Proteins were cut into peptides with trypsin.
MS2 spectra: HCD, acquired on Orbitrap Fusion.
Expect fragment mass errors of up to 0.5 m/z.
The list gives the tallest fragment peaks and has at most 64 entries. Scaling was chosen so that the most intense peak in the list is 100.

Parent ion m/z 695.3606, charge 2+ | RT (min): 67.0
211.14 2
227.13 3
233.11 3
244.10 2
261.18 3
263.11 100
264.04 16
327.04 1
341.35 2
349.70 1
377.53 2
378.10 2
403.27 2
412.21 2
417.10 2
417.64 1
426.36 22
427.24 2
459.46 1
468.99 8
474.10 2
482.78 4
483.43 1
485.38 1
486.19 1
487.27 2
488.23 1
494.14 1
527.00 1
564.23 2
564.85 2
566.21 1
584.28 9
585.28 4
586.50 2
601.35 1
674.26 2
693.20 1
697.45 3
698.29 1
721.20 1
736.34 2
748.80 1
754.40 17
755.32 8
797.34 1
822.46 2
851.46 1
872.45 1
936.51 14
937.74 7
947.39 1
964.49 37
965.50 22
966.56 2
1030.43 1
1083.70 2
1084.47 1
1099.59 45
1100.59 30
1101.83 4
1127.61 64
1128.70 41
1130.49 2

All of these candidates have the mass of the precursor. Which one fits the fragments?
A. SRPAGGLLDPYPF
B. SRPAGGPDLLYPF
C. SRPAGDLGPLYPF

(C)

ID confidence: 0.99
Fragment ions:
m/z 227.13: b2-NH3
m/z 244.10: b2
m/z 263.11: y2
m/z 341.35: b3
m/z 412.21: b4
m/z 426.36: y3 or b9++
m/z 482.78: b10++
m/z 584.28: b6
m/z 585.28: b6 iso1
m/z 697.45: b7
m/z 698.29: b7 iso1
m/z 754.40: b8
m/z 755.32: b8 iso1
m/z 936.51: a10
m/z 964.49: b10
m/z 965.50: b10 iso1
m/z 1099.59: a11
m/z 1127.61: b11
m/z 1128.70: b11 iso1